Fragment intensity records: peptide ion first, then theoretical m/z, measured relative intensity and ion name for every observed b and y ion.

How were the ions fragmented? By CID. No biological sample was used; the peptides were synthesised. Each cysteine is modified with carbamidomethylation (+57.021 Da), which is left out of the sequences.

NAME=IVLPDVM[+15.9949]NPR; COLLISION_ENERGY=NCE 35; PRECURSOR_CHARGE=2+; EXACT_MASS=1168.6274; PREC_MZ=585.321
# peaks
{175.119, 1} <y1>
{213.160, 22} <b2>
{272.172, 1} <y2>
{326.244, 21} <b3>
{374.176, 1} <y6 2+>
{386.215, 2} <y3>
{422.703, 80} <y7 2+>
{479.245, 75} <y8 2+>
{528.779, 1} <y9 2+>
{533.250, 3} <y4>
{538.324, 1} <b5>
{632.318, 2} <y5>
{637.392, 2} <b6>
{747.345, 2} <y6>
{784.427, 1} <b7>
{844.398, 100} <y7>
{898.470, 1} <b8>
{957.482, 16} <y8>
{995.523, 1} <b9>
{1056.551, 1} <y9>

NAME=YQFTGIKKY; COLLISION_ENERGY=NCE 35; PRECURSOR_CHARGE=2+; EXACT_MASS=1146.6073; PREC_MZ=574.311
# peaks
{182.081, 3} <y1>
{276.181, 2} <y4 2+>
{292.129, 54} <b2>
{310.176, 16} <y2>
{355.216, 1} <y6 2+>
{428.750, 4} <y7 2+>
{438.271, 14} <y3>
{439.198, 12} <b3>
{483.774, 38} <b8 2+>
{492.779, 33} <y8 2+>
{540.245, 3} <b4>
{551.355, 8} <y4>
{597.267, 2} <b5>
{608.377, 15} <y5>
{709.424, 28} <y6>
{710.351, 21} <b6>
{838.446, 10} <b7>
{856.493, 100} <y7>
{966.541, 9} <b8>
{984.551, 4} <y8>

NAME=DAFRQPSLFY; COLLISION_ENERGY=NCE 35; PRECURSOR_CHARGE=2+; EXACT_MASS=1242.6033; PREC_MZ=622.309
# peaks
{182.081, 3} <y1>
{187.071, 1} <b2>
{329.150, 24} <y2>
{334.140, 1} <b3>
{358.180, 1} <b6 2+>
{442.234, 2} <y3>
{455.743, 1} <y7 2+>
{458.238, 8} <b8 2+>
{490.241, 9} <b4>
{529.266, 8} <y4>
{529.277, 8} <y8 2+>
{531.772, 100} <b9 2+>
{564.795, 1} <y9 2+>
{618.299, 1} <b5>
{626.318, 1} <y5>
{715.352, 1} <b6>
{754.377, 3} <y6>
{802.384, 4} <b7>
{910.478, 4} <y7>
{915.468, 39} <b8>
{1057.547, 1} <y8>
{1062.537, 11} <b9>

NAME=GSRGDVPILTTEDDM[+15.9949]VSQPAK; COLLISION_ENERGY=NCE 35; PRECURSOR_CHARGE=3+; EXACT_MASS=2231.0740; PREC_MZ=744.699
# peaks
{218.150, 1} <y2>
{222.134, 1} <y4 2+>
{237.109, 1} <b5 2+>
{301.162, 1} <b3>
{315.184, 31} <y6 2+>
{315.203, 31} <y3>
{335.169, 1} <b7 2+>
{358.183, 1} <b4>
{391.711, 1} <b8 2+>
{443.261, 7} <y4>
{446.216, 1} <y8 2+>
{448.253, 2} <b9 2+>
{473.210, 1} <b5>
{498.777, 1} <b10 2+>
{503.729, 1} <y9 2+>
{530.293, 12} <y5>
{549.301, 1} <b11 2+>
{568.250, 1} <y10 2+>
{572.279, 4} <b6>
{613.822, 4} <b12 2+>
{618.774, 2} <y11 2+>
{629.362, 5} <y6>
{669.298, 3} <y12 2+>
{669.331, 3} <b7>
{671.336, 4} <b13 2+>
{725.840, 7} <y13 2+>
{728.849, 3} <b14 2+>
{776.397, 1} <y7>
{782.382, 3} <y14 2+>
{782.416, 3} <b8>
{802.367, 4} <b15 2+>
{830.909, 2} <y15 2+>
{851.901, 17} <b16 2+>
{880.443, 1} <y16 2+>
{891.424, 3} <y8>
{895.417, 27} <b17 2+>
{895.500, 27} <b9>
{937.956, 1} <y17 2+>
{959.447, 100} <b18 2+>
{996.547, 2} <b10>
{1006.451, 8} <y9>
{1043.491, 19} <b20 2+>
{1044.518, 6} <y19 2+>
{1088.034, 1} <y20 2+>
{1097.595, 1} <b11>
{1135.494, 4} <y10>
{1226.638, 1} <b12>
{1236.541, 2} <y11>
{1337.589, 1} <y12>
{1341.664, 1} <b13>
{1450.673, 1} <y13>
{1456.691, 1} <b14>
{1563.757, 1} <y14>
{1702.795, 1} <b16>

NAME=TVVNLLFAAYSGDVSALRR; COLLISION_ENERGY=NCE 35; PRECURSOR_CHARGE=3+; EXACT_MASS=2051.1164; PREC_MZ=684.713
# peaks
{201.123, 2} <b2>
{258.174, 1} <y4 2+>
{300.192, 1} <b3>
{331.220, 1} <y2>
{351.224, 1} <y6 2+>
{408.738, 1} <y7 2+>
{414.235, 1} <b4>
{437.249, 1} <y8 2+>
{444.304, 1} <y3>
{480.765, 1} <y9 2+>
{515.341, 1} <y4>
{527.319, 4} <b5>
{562.296, 5} <y10 2+>
{597.815, 6} <y11 2+>
{602.373, 1} <y5>
{633.333, 10} <y12 2+>
{640.403, 3} <b6>
{701.442, 1} <y6>
{706.868, 14} <y13 2+>
{763.410, 31} <y14 2+>
{787.471, 1} <b7>
{816.469, 1} <y7>
{819.952, 9} <y15 2+>
{858.508, 1} <b8>
{876.973, 28} <y16 2+>
{926.507, 100} <y17 2+>
{929.545, 1} <b9>
{939.510, 1} <b18 2+>
{960.522, 1} <y9>
{976.042, 1} <y18 2+>
{1092.609, 1} <b10>
{1123.585, 1} <y10>
{1179.641, 1} <b11>
{1194.623, 1} <y11>
{1351.689, 1} <b13>

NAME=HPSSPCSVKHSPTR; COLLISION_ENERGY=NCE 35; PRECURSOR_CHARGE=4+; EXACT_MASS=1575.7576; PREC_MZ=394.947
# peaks
{118.063, 1} <b2 2+>
{138.587, 11} <y2 2+>
{161.579, 1} <b3 2+>
{175.119, 5} <y1>
{187.113, 27} <y3 2+>
{205.095, 1} <b4 2+>
{230.629, 45} <y4 2+>
{235.119, 39} <b2>
{242.473, 1} <y6 3+>
{253.622, 11} <b5 2+>
{275.496, 1} <y7 3+>
{276.167, 14} <y2>
{299.159, 19} <y5 2+>
{304.507, 7} <y8 3+>
{322.151, 3} <b3>
{327.492, 2} <b9 3+>
{333.637, 4} <b6 2+>
{357.850, 1} <y9 3+>
{373.178, 100} <b10 3+>
{373.219, 100} <y3>
{377.153, 8} <b7 2+>
{390.201, 1} <y10 3+>
{409.183, 27} <b4>
{419.212, 5} <y11 3+>
{426.687, 2} <b8 2+>
{434.540, 3} <b12 3+>
{448.223, 32} <y12 3+>
{456.257, 93} <y8 2+>
{460.251, 21} <y4>
{490.735, 3} <b9 2+>
{506.236, 5} <b5>
{536.272, 21} <y9 2+>
{559.264, 20} <b10 2+>
{584.798, 21} <y10 2+>
{597.310, 14} <y5>
{602.780, 11} <b11 2+>
{628.314, 19} <y11 2+>
{666.266, 2} <b6>
{671.830, 16} <y12 2+>
{725.405, 1} <y6>
{753.298, 1} <b7>
{824.474, 1} <y7>
{852.367, 1} <b8>
{911.506, 1} <y8>
{980.462, 2} <b9>
{1071.536, 1} <y9>

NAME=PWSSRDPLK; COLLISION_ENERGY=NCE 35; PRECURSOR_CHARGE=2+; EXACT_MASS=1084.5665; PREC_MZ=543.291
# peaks
{260.197, 3} <y2>
{284.139, 6} <b2>
{307.656, 1} <b5 2+>
{314.692, 1} <y5 2+>
{357.250, 62} <y3>
{358.208, 10} <y6 2+>
{365.169, 1} <b6 2+>
{371.171, 1} <b3>
{401.725, 1} <y7 2+>
{458.203, 1} <b4>
{470.238, 3} <b8 2+>
{472.277, 1} <y4>
{494.764, 3} <y8 2+>
{614.305, 1} <b5>
{628.378, 1} <y5>
{715.410, 2} <y6>
{729.331, 100} <b6>
{802.442, 17} <y7>
{826.384, 1} <b7>
{939.468, 12} <b8>
{988.521, 2} <y8>

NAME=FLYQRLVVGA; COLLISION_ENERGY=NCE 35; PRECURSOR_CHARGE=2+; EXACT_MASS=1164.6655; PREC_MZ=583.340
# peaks
{246.145, 20} <y3>
{261.160, 6} <b2>
{345.213, 2} <y4>
{411.237, 1} <b6 2+>
{424.223, 3} <b3>
{453.264, 18} <y8 2+>
{458.297, 3} <y5>
{460.771, 29} <b7 2+>
{510.305, 100} <b8 2+>
{538.816, 29} <b9 2+>
{552.282, 7} <b4>
{614.398, 6} <y6>
{708.383, 3} <b5>
{742.457, 5} <y7>
{821.467, 7} <b6>
{905.520, 21} <y8>
{920.535, 70} <b7>
{1018.604, 1} <y9>
{1019.604, 17} <b8>
{1076.625, 1} <b9>

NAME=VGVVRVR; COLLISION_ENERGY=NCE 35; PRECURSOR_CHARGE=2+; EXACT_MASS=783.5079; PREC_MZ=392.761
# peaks
{157.097, 24} <b2>
{175.119, 92} <y1>
{256.166, 36} <b3>
{256.171, 36} <b5 2+>
{265.182, 19} <y4 2+>
{274.187, 37} <y2>
{314.716, 32} <y5 2+>
{343.227, 100} <y6 2+>
{355.234, 5} <b4>
{430.288, 21} <y3>
{511.335, 74} <b5>
{529.357, 32} <y4>
{610.404, 64} <b6>
{628.425, 34} <y5>
{685.447, 22} <y6>